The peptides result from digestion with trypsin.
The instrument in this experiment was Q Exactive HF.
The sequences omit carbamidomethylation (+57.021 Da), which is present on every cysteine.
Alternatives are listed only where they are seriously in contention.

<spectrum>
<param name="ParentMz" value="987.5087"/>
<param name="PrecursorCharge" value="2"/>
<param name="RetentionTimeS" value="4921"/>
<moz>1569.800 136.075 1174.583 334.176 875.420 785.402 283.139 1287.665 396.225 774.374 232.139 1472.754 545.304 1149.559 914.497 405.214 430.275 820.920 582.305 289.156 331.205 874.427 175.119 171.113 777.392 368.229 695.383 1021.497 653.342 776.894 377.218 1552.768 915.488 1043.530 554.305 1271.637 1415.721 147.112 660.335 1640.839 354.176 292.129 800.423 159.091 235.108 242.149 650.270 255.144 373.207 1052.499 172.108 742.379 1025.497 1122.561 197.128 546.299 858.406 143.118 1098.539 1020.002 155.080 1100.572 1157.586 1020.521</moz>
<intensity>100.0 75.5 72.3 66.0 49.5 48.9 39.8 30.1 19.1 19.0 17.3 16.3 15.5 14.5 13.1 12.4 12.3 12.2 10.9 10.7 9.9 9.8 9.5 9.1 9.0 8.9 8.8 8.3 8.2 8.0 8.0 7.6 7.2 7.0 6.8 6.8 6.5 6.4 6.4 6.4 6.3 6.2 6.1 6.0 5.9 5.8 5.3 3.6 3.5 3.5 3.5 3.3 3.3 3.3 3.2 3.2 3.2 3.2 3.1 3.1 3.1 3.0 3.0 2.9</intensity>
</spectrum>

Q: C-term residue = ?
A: R (arginine).

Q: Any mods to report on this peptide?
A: No.

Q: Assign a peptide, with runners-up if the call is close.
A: GLYAPGQLWLTNDDVVGR
Probability: 99%

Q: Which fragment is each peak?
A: 1569.80 (y14) | 136.08 (imm. Y) | 1174.58 (y10) | 334.18 (b3) | 875.42 (y8) | 785.40 (y14²⁺) | 283.14 (int(PGQ)) | 1287.67 (y11) | 396.23 (int(PGQL)) | 774.37 (y7) | 232.14 (y2) | 1472.75 (y13) | 545.30 (y5) | 405.21 (b4) | 430.28 (y4) | 820.92 (y15²⁺) | 582.31 (int(PGQLW)) | 331.21 (y3) | 175.12 (y1) | 171.11 (b2) | 777.39 (y14-NH3²⁺ 13C) | 695.38 (int(PGQLWL)) | 776.89 (y14-NH3²⁺) | 377.22 (a4) | 1552.77 (y14-NH3) | 1415.72 (y12) | 660.34 (y6) | 1640.84 (y15) | 354.18 (int(APGQ)) | 800.42 (b8) | 159.09 (imm. W) | 235.11 (int(YA)) | 242.15 (int(QL)) | 143.12 (a2) | 155.08 (int(PG))